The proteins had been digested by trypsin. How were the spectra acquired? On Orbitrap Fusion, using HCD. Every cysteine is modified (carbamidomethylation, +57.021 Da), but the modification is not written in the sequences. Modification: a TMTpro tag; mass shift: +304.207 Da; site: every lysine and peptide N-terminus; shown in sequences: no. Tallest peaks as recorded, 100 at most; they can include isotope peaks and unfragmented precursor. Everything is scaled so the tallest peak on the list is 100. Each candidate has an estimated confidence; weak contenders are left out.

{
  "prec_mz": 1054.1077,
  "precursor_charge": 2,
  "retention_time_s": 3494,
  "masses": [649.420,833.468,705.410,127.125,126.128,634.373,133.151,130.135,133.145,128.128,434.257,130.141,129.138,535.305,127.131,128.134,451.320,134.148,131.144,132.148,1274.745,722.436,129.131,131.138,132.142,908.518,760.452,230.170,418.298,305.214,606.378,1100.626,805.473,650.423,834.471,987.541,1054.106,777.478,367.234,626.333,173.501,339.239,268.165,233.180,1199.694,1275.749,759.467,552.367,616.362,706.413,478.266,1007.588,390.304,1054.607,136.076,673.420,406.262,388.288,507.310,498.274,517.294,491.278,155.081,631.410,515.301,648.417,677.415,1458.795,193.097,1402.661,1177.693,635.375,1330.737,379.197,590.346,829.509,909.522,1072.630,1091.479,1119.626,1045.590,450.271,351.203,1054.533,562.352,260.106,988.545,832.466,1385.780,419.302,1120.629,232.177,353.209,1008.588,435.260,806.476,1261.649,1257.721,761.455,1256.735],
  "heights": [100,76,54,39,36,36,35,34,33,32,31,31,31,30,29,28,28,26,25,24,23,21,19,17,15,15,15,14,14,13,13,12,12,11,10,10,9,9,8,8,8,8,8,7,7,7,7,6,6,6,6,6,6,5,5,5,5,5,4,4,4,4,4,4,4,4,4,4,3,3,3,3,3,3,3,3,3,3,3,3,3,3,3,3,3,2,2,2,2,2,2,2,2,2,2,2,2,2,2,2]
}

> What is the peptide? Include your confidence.
ETVAQPGLVMQPTK (very high, 99%)

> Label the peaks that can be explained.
{"126.128": "reporter ion", "127.125": "reporter ion", "127.131": "reporter ion", "128.128": "reporter ion", "128.134": "reporter ion", "129.131": "reporter ion", "129.138": "reporter ion", "130.135": "reporter ion", "130.141": "reporter ion", "131.138": "reporter ion", "131.144": "reporter ion", "132.142": "reporter ion", "132.148": "reporter ion", "133.145": "reporter ion", "133.151": "reporter ion", "134.148": "reporter ion", "155.081": "int(PG)", "260.106": "int(MQ)", "268.165": "int(PGL)", "305.214": "whole tag", "367.234": "int(PGLV)", "406.262": "a1", "434.257": "b1", "435.260": "b1 M+1", "451.320": "y1", "498.274": "int(PGLVM)", "507.310": "a2", "517.294": "b2-H2O", "535.305": "b2", "552.367": "y2", "606.378": "a3", "616.362": "b3-H2O", "626.333": "int(PGLVMQ)", "631.410": "y3-H2O", "634.373": "b3", "635.375": "b3 M+1", "649.420": "y3", "650.423": "y3 M+1", "677.415": "a4", "705.410": "b4", "706.413": "b4 M+1", "759.467": "y4-H2O", "760.452": "y4-NH3", "761.455": "y4-NH3 M+1", "777.478": "y4", "805.473": "a5", "806.476": "a5 M+1", "833.468": "b5", "834.471": "b5 M+1", "908.518": "y5", "909.522": "y5 M+1", "987.541": "b7", "988.545": "b7 M+1", "1007.588": "y6", "1008.588": "y6 M+1", "1045.590": "prec-NH3++", "1054.106": "prec++", "1054.607": "prec++ M+1", "1072.630": "a8", "1100.626": "b8", "1177.693": "y8", "1199.694": "b9", "1256.735": "y9-H2O", "1257.721": "y9-NH3", "1274.745": "y9", "1275.749": "y9 M+1", "1330.737": "b10", "1385.780": "y10-NH3", "1458.795": "b11"}

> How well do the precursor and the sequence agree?
Against the calculated m/z of 1054.1075, the error is +0.2 ppm.

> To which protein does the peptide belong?
Protein TANC1 (Tanc1, Q6F6B3), residues 1506 to 1519.

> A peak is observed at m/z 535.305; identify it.
The m/z 535.305 peak is b2, meaning the first 2 residues (ET), charge 1+.

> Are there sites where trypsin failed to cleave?
No missed sites.